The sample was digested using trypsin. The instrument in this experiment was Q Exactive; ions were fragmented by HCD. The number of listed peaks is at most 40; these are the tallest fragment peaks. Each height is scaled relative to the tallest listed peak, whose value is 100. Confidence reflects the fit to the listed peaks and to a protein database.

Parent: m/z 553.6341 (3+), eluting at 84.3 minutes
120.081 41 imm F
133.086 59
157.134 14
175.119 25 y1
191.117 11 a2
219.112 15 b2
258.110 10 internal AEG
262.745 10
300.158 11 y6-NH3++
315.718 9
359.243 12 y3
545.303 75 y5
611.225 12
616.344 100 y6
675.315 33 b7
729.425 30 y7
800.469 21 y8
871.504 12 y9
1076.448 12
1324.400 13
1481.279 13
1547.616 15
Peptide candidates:
1. FAAEGQALAALAGELAR (prob. 99%)
Molecular formula: C73H119N21O23
Precursor error: +1.0 ppm
Explained intensity: 72%
Cleavages seen: 9 of 16
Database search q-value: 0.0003
Neutral mass: 1657.880 Da
Residues the ladder does not order: F1-A2, A3-A7, G13-E14, L15-A16